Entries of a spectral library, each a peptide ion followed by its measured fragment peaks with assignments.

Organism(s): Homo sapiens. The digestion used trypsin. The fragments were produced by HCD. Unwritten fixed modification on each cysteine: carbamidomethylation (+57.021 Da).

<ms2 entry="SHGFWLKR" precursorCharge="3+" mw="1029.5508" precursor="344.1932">
<Mz>110.07 116.07 120.08 122.07 129.10 130.07 130.10 132.08 134.07 138.07 150.07 152.08 158.09 159.09 162.07 166.06 167.09 170.06 175.12 177.10 179.08 179.09 180.08 187.09 195.09 197.10 205.10 207.09 208.07 208.65 225.08 225.10 250.62 264.11 267.62 282.12 284.17 286.19 293.18 294.14 301.69 303.21 306.16 315.18 315.22 324.15 332.51 334.15 342.16 363.19 375.23 391.18 399.27 401.19 403.74 411.18 416.30 429.19 472.27 528.24 587.27 602.38 615.27 806.47</Mz>
<h>54 2 33 9 25 34 2 10 2 2 6 21 4 100 2 13 23 11 84 58 2 17 7 10 28 26 8 12 29 4 3 86 20 4 2 29 2 14 3 17 23 99 2 40 4 8 3 3 7 2 8 3 7 12 38 2 82 20 7 6 7 49 11 6</h>
<label>"Imm-H" "" "Imm-F" "" "" "" "" "" "" "" "" "" "y(1)-17" "Imm-W" "" "" "internal HG-28" "" "y(1)" "internal GF-28" "" "" "" "" "internal HG" "a(2)" "internal GF" "b(2)-18" "" "y(3)^2+" "" "b(2)" "" "b(3)-18" "" "b(3)" "" "y(2)-17" "y(4)-17^2+" "" "y(4)^2+" "y(2)" "internal FW-28" "y(7)^3+" "" "" "" "internal FW" "internal HGF" "" "y(5)^2+" "internal GFW" "y(3)-17" "a(4)" "y(6)^2+" "b(4)-18" "y(3)" "b(4)" "y(7)^2+" "internal HGFW" "a(5)" "y(4)" "b(5)" "y(6)"</label>
</ms2>
How sure: 0.99

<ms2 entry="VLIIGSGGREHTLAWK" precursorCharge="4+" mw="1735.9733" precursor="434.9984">
<Mz>104.05 120.08 129.10 130.09 147.11 155.13 157.13 159.09 170.06 171.11 185.13 185.16 188.07 199.18 210.95 213.16 227.17 233.09 243.13 261.09 268.21 288.17 316.16 333.19 342.20 367.28 391.68 404.23 411.24 415.21 427.88 439.21 448.22 471.25 474.73 483.74 496.32 517.31 540.28 554.78 576.78 577.80 609.40 618.36 621.32 633.82 640.82 649.83 681.30 697.37 698.37 706.37 738.45 739.44 763.91 794.39 867.43 895.43 938.47 966.47 1079.53 1080.55 1152.54 1265.62</Mz>
<h>22 5 12 9 14 6 2 21 2 3 3 67 6 78 2 29 17 18 2 13 6 2 5 20 2 2 3 12 2 5 2 3 8 8 2 17 4 2 8 3 6 6 29 3 14 2 12 100 3 3 5 45 26 8 5 2 2 9 5 21 5 2 5 2</h>
<label>"" "" "y(1)-18" "y(1)-17" "y(1)" "" "" "Imm-W" "" "internal IG" "" "a(2)" "" "internal LI-28" "" "b(2)" "internal LI" "" "" "" "" "" "y(2)-17" "y(2)" "" "" "" "y(3)" "" "" "" "" "" "y(13)^3+" "" "" "" "y(4)" "" "" "" "y(10)^2+" "" "y(5)" "y(11)^2+" "" "y(12)-18^2+" "y(12)^2+" "" "y(13)-18^2+" "" "y(13)^2+" "" "" "" "" "y(7)-17" "" "" "" "" "y(9)-17" "" ""</label>
</ms2>
How sure: 0.99

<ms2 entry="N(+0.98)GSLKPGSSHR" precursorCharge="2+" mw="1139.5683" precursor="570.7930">
<Mz>110.07 112.09 129.10 145.06 147.11 158.09 173.06 173.13 175.12 214.08 215.07 224.07 232.09 242.08 242.19 255.15 260.09 295.15 312.18 327.17 345.18 355.16 399.21 438.21 444.28 466.20 483.23 484.21 486.24 543.26 580.28 610.31 622.31 623.29 640.32 750.40 768.41 881.49</Mz>
<h>4 1 78 2 2 2 6 2 18 3 1 1 8 15 6 1 28 1 2 3 2 3 1 1 41 3 3 1 1 5 4 1 3 8 100 1 11 2</h>
<label>"Imm-H" "Imm-R-17" "" "a(2)" "" "y(1)-17" "b(2)" "" "y(1)" "" "" "" "a(3)" "b(3)-18" "internal LK" "" "b(3)" "y(2)-17" "y(2)" "" "" "b(4)-18" "y(3)" "" "" "internal PGSSH" "" "" "y(4)" "y(5)" "" "" "y(6)-18" "y(6)-17" "y(6)" "y(7)-18" "y(7)" "y(8)"</label>
</ms2>
How sure: 0.99

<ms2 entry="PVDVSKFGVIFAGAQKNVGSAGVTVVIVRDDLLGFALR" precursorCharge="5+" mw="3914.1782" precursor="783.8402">
<Mz>120.08 129.10 136.08 169.13 173.13 175.12 185.16 186.12 187.11 187.14 197.13 200.10 201.12 216.13 233.16 239.15 240.13 276.13 304.16 312.15 383.23 411.22 451.26 498.25 507.80 519.29 563.33 626.35 632.38 637.86 676.42 694.40 698.38 743.94 773.41 789.50 793.47 843.99 867.57 868.57 880.49 885.84 893.53 898.50 904.52 909.51 922.04 923.56 929.51 957.56 958.55 958.87 996.24 1001.08 1019.55 1020.56 1029.59 1042.59 1065.57 1079.12 1097.61 1127.64 1136.14 1200.19</Mz>
<h>41 46 14 80 22 20 10 8 8 9 29 9 12 14 12 10 17 9 9 52 16 26 9 13 11 9 32 12 9 15 11 37 10 85 9 42 43 93 18 19 10 10 18 11 23 14 55 8 31 24 34 31 8 21 9 13 100 20 11 30 13 8 45 9</h>
<label>"Imm-F" "" "" "a(2)" "internal VT-28" "y(1)" "" "" "internal VS" "" "b(2)" "internal AQ" "internal VT" "internal SK" "" "" "" "internal FAG" "internal FGV" "b(3)" "a(4)" "b(4)" "" "b(5)" "" "" "y(5)" "b(6)" "" "y(11)^2+" "" "y(12)^2+" "" "y(13)^2+" "b(7)" "y(7)" "y(14)^2+" "y(15)^2+" "" "" "" "y(26)^3+" "y(16)^2+" "" "y(8)" "y(27)^3+" "y(17)^2+" "" "b(9)" "y(18)^2+" "" "" "y(29)^3+" "y(19)^2+" "y(9)" "" "y(20)^2+" "b(10)" "b(22)^2+" "y(21)^2+" "" "y(22)-17^2+" "y(22)^2+" "y(23)^2+"</label>
</ms2>
How sure: 0.99